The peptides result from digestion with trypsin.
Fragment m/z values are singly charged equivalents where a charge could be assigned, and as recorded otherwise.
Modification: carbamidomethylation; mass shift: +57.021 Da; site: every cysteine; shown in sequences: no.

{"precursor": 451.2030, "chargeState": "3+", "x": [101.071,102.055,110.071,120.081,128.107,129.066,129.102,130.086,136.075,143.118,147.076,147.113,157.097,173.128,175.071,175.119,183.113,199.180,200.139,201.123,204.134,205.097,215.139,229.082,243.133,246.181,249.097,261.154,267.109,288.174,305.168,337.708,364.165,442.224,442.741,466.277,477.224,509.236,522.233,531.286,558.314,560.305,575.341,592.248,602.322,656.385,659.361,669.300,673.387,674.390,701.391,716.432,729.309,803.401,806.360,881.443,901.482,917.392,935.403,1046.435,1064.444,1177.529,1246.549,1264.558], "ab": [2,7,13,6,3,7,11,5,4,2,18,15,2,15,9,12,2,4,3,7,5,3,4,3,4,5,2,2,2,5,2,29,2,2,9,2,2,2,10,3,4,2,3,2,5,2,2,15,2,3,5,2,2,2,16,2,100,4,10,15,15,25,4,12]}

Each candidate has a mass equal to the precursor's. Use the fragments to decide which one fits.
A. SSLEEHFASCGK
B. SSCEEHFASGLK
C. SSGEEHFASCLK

It is A, SSLEEHFASCGK. Matching b and y ions: 11 for A, 4 for B and 4 for C.

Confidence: very strong
Peak annotations:
1177.529: y10
147.076: a2
806.360: y7
669.300: y6
147.113: y1
1064.444: y9
1046.435: y9-H2O
110.071: H immonium
1264.558: y11
129.102: y1-H2O
935.403: y8
522.233: y5
175.071: b2
102.055: E immonium
120.081: F immonium
130.086: y1-NH3
204.134: y2
917.392: y8-H2O
1246.549: y11-H2O
509.236: int(LEEH)
364.165: y3